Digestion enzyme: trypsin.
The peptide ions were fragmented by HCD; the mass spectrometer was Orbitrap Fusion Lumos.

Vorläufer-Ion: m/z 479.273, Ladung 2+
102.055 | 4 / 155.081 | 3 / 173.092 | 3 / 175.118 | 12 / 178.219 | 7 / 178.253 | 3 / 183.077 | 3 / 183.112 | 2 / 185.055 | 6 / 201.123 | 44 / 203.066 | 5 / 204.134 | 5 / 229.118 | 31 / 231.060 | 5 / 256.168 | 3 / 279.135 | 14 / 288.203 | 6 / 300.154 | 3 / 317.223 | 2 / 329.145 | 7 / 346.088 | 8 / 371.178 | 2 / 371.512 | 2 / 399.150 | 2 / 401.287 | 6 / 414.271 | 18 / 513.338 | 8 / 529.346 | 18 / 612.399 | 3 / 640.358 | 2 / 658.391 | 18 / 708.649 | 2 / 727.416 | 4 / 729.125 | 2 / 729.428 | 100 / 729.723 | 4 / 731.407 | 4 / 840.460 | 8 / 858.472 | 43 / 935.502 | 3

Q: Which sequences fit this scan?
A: VEAEQILR
Match confidence: 0.99

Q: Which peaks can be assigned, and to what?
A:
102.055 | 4 imm. E / 155.081 | 3 n/a / 173.092 | 3 n/a / 175.118 | 12 y1 / 178.219 | 7 n/a / 178.253 | 3 n/a / 183.077 | 3 n/a / 183.112 | 2 n/a / 185.055 | 6 n/a / 201.123 | 44 a2 / 203.066 | 5 n/a / 204.134 | 5 n/a / 229.118 | 31 b2 / 231.060 | 5 n/a / 256.168 | 3 n/a / 279.135 | 14 n/a / 288.203 | 6 y2 / 300.154 | 3 b3 / 317.223 | 2 n/a / 329.145 | 7 internal-AEQ / 346.088 | 8 n/a / 371.178 | 2 n/a / 371.512 | 2 n/a / 399.150 | 2 n/a / 401.287 | 6 y3 / 414.271 | 18 n/a / 513.338 | 8 n/a / 529.346 | 18 y4 / 612.399 | 3 n/a / 640.358 | 2 n/a / 658.391 | 18 y5 / 708.649 | 2 n/a / 727.416 | 4 n/a / 729.125 | 2 n/a / 729.428 | 100 y6 / 729.723 | 4 n/a / 731.407 | 4 n/a / 840.460 | 8 y7-H2O / 858.472 | 43 y7 / 935.502 | 3 n/a

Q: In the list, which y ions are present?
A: y1, y2, y3, y4, y5, y6 and y7.

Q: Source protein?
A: Uncharacterized protein (I4F81_008442, A0ACC3C6S4, Pyropia yezoensis), residues 186 to 193.

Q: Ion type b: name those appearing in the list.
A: b2 and b3.